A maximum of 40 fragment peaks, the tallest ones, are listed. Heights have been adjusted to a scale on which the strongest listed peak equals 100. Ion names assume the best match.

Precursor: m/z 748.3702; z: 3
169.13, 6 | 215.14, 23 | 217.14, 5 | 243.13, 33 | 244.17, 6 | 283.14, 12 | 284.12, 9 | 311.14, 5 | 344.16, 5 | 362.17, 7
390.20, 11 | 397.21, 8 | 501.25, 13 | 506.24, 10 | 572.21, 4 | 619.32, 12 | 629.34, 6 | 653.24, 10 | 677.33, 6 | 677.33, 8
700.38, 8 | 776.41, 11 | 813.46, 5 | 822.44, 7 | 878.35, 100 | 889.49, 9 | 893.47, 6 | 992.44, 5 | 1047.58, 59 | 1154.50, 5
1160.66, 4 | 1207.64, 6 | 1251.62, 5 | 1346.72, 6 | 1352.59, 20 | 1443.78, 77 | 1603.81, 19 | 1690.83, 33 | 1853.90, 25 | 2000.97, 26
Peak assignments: 244.17 [y(2)] | 501.25 [y(4)] | 629.34 [y(5)] | 700.38 [y(6)] | 813.46 [y(7)] | 1047.58 [y(9)] | 1160.66 [y(10)] | 1346.72 [y(12)] | 1443.78 [y(13)] | 1603.81 [y(14)] | 1690.83 [y(15)] | 1853.90 [y(16)] | 2000.97 [y(17)] | 243.13 [b(2)] | 390.20 [b(3)] | 215.14 [a(2)] | 283.14 [int(FY-CO)] | 284.12 [int(PGE)] | 311.14 [int(FY)] | 397.21 [int(PGEI)]
Proposed sequence: LEFYSC(+57.02)PGEIPHLAKPC(+57.02)PK
Estimated confidence: 99%
Other contenders: none
Modified residues: carbamidomethylation on C6 and carbamidomethylation on C17; Formula: C102H155N25O28S2; Monoisotopic mass: 2242.0915 Da; Precursor mass error: -1.2 ppm; Explained intensity: 61%; Bond coverage: 13 of 18; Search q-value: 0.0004; Protein match: Uncharacterized protein (NEMVEDRAFT_v1g247592, A7SV43); Protein's organism: Nematostella vectensis

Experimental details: Organism: Nematostella vectensis. The proteins were cleaved with trypsin. The instrument used was Q Exactive. Fragment m/z values are singly charged equivalents where a charge could be assigned, and as recorded otherwise.